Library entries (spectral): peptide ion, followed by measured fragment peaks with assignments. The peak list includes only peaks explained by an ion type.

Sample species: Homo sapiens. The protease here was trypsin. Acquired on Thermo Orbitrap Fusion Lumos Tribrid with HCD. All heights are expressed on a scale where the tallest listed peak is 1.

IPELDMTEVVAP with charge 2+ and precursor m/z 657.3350
102.055 (0.08) [Imm-E] | 116.070 (1.00) [y1] | 187.107 (0.56) [y2] | 211.144 (0.07) [b2] | 227.103 (0.10) [internal-PE]
340.186 (0.16) [b3] | 455.213 (0.36) [internal-PELD] | 568.299 (0.16) [b5] | 586.254 (0.15) [internal-PELDM] | 687.307 (0.06) [internal-PELDMT]
699.344 (0.08) [b6] | 782.379 (0.13) [b7-H2O] | 911.418 (0.16) [b8-H2O] | 929.430 (0.35) [b8] | 1028.501 (0.10) [b9]
Match confidence: 0.99

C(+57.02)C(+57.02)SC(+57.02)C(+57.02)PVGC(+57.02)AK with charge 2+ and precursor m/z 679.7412
129.102 (0.13) [y1-H2O] | 130.086 (0.07) [y1-NH3] | 133.043 (0.49) [a1] | 147.112 (0.14) [y1] | 218.058 (0.08) [internal-GC(+57.02)]
218.149 (0.24) [y2] | 230.059 (0.12) [internal-C(+57.02)S-H2O] | 248.069 (0.10) [internal-C(+57.02)S] | 293.074 (0.10) [a2] | 321.068 (0.44) [b2]
357.159 (0.12) [internal-C(+57.02)PV] | 378.180 (0.23) [y3] | 390.089 (0.13) [b3-H2O] | 408.100 (0.32) [b3] | 414.180 (0.13) [internal-C(+57.02)PVG]
435.202 (0.94) [y4] | 485.216 (0.08) [internal-PVGC(+57.02)A] | 534.270 (0.16) [y5] | 568.130 (0.07) [b4] | 631.322 (1.00) [y6]
774.325 (0.07) [y7-NH3] | 791.350 (0.26) [y7] | 951.378 (0.13) [y8] | 1038.413 (0.21) [y9]
Match confidence: 0.99

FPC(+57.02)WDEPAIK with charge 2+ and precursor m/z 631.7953
120.080 (1.00) [Imm-F] | 129.102 (0.26) [y1-H2O] | 130.086 (0.27) [y1-NH3] | 147.112 (0.43) [y1] | 217.133 (0.30) [a2]
260.195 (0.18) [y2] | 405.158 (0.20) [b3] | 428.287 (0.61) [y4] | 558.264 (0.42) [y9++] | 672.355 (0.32) [y6]
688.239 (0.21) [internal-PC(+57.02)WDE] | 858.432 (0.42) [y7] | 1018.464 (0.21) [y8]
Match confidence: 0.99